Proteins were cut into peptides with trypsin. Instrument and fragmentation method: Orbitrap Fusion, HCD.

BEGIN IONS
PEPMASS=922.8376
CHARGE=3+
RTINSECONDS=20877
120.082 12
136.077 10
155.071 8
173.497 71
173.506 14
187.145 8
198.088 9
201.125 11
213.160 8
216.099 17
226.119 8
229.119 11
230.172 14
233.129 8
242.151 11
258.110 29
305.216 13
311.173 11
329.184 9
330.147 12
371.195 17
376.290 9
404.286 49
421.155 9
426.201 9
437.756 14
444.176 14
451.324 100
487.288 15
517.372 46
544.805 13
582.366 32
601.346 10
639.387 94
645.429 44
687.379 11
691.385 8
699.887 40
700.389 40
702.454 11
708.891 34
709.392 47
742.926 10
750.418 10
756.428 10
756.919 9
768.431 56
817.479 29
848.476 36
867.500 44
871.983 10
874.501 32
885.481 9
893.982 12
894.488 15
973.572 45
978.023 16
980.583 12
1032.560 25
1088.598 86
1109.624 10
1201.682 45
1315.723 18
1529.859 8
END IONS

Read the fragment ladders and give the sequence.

Charge 3+ and m/z 922.8376 put the neutral mass of the precursor at 2765.491 Da.

Stepping through the y ions from the C-terminus, beginning from water plus a proton (19.018):
y1 451.324: +432.306 = K(+304.21)
y2 582.366: +131.042 = M
y3 639.387: +57.021 = G
y4 768.431: +129.044 = E
y5 867.500: +99.069 = V
y6 980.583: +113.083 = L/I
y7 1109.624: +129.041 = E
Going from the last y ion to the whole peptide (MH+): 1656.87 = unidentified residues

Here is the b series, read from the N-terminus and starting from a proton (1.007):
b1 404.286: +403.279 = V with the terminal +304.21
b2 517.372: +113.086 = L/I
b3 645.429: +128.057 = Q
b4 702.454: +57.025 = G
b5 817.479: +115.025 = D
b6 874.501: +57.022 = G
b7 973.572: +99.071 = V
b8 1088.598: +115.026 = D
b9 1201.682: +113.084 = L/I
b10 1315.723: +114.041 = N
b12 1529.859: +214.136 = maybe L/I + T; order not shown

b 1529.859 plus y 1109.624 differs from the neutral mass plus two protons by 128.02 = Q

Sequence with mass gaps: (tmtpro)-VLQGDGVDLN<214.136>QELVEGMK(tmtpro). I and L are not distinguished.

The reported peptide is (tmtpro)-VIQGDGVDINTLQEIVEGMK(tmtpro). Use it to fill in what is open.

214.136: TL, 214.132 by calculation
Whole peptide: calculated 2765.513 Da, measured 2765.491.

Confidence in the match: fairly confident, 90%
Assigned peaks: y1 (451.32) | y3 (639.39) | b8 (1088.60) | y4 (768.43) | b1 (404.29) | b2 (517.37) | b9 (1201.68) | b7 (973.57) | b3 (645.43) | y5 (867.50) | y2 (582.37) | b6 (874.50) | b5 (817.48) | int(QE) (258.11) | b10 (1315.72) | int(LQE) (371.20) | int(NT) (216.10) | whole tag (305.22) | y6 (980.58) | int(INT-H2O) (311.17) | int(IQ) (242.15) | int(DI-CO) (201.13) | b4 (702.45) | int(DI) (229.12) | y4-H2O (750.42) | y7 (1109.62) | a1 (376.29) | int(INT) (329.18) | int(NT-H2O) (198.09) | b12 (1529.86) | int(IV) (213.16)